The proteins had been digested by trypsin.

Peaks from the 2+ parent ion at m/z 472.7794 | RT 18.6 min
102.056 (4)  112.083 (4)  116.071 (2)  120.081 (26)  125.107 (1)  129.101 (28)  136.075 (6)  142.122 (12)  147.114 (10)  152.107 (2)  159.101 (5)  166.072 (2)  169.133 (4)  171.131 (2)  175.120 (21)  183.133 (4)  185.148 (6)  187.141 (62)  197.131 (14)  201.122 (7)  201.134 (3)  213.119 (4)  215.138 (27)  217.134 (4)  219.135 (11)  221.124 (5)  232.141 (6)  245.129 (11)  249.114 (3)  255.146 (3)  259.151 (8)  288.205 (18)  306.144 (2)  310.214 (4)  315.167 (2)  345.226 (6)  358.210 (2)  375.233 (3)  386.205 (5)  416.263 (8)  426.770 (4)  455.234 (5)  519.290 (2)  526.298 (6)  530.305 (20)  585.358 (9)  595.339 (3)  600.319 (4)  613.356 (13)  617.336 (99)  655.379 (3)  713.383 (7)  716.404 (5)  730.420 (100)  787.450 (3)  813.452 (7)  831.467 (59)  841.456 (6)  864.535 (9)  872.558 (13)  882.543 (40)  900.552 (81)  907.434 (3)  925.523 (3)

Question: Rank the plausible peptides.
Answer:
#1 ITISNAIGR (prob. 99%)

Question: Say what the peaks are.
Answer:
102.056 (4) [none]  112.083 (4) [none]  116.071 (2) [none]  120.081 (26) [none]  125.107 (1) [none]  129.101 (28) [none]  136.075 (6) [none]  142.122 (12) [none]  147.114 (10) [none]  152.107 (2) [none]  159.101 (5) [none]  166.072 (2) [none]  169.133 (4) [none]  171.131 (2) [none]  175.120 (21) [y1]  183.133 (4) [none]  185.148 (6) [none]  187.141 (62) [none]  197.131 (14) [b2-18]  201.122 (7) [int(IS)]  201.134 (3) [none]  213.119 (4) [none]  215.138 (27) [b2]  217.134 (4) [none]  219.135 (11) [none]  221.124 (5) [none]  232.141 (6) [y2]  245.129 (11) [none]  249.114 (3) [none]  255.146 (3) [none]  259.151 (8) [none]  288.205 (18) [none]  306.144 (2) [none]  310.214 (4) [b3-18]  315.167 (2) [int(ISN)]  345.226 (6) [y3]  358.210 (2) [none]  375.233 (3) [none]  386.205 (5) [int(ISNA)]  416.263 (8) [y4]  426.770 (4) [none]  455.234 (5) [none]  519.290 (2) [none]  526.298 (6) [none]  530.305 (20) [y5]  585.358 (9) [none]  595.339 (3) [none]  600.319 (4) [none]  613.356 (13) [none]  617.336 (99) [y6]  655.379 (3) [none]  713.383 (7) [none]  716.404 (5) [none]  730.420 (100) [y7]  787.450 (3) [none]  813.452 (7) [y8-18]  831.467 (59) [y8]  841.456 (6) [none]  864.535 (9) [none]  872.558 (13) [none]  882.543 (40) [none]  900.552 (81) [none]  907.434 (3) [none]  925.523 (3) [none]

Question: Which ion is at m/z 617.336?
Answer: m/z 617.336, ion y6, the last 6 residues (SNAIGR), charge 1+.

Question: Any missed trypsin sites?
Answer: There are none.